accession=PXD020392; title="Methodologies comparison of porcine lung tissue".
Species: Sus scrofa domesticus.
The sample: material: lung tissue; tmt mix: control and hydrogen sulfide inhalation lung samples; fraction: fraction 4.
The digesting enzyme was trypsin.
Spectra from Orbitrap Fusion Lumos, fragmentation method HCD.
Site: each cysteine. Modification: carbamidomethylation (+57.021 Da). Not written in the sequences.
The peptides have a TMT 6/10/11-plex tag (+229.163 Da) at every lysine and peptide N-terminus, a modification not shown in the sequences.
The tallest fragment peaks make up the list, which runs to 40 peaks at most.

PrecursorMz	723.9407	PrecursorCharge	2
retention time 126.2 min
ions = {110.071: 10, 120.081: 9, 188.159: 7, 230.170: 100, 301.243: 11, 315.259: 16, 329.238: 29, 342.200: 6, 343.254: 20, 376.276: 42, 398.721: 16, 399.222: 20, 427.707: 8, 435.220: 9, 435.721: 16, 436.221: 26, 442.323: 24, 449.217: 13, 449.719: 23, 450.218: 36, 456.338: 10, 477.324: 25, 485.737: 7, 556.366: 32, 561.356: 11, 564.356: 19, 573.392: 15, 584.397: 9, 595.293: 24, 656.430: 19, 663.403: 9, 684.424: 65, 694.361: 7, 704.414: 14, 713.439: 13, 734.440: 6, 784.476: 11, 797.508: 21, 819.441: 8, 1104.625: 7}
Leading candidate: ILQEAWTK
Assignment confidence: very strong, 99%
Formula: C62[13C]8H113N13[15N]2O17 | Theoretical neutral mass: 1445.8648 Da | Explained intensity: 35% | Bonds covered: 7 of 7 | Precursor neutral mass: 1445.867 Da
Interpreted peaks:
ion	m/z
y1	376.276
y2	477.324
y3	663.403
y4	734.440
y7	1104.625
b1	343.254
b2	456.338
b3	584.397
b4	713.439
b5	784.476
a1	315.259
whole tag	230.170
Probable second peptide in the scan: VINQILTEM(ox)DGM(ox)STK, charge 3, m/z 724.05; its peaks: b2 442.323, b3 556.366, y3 564.356, b4 684.424, b5 797.508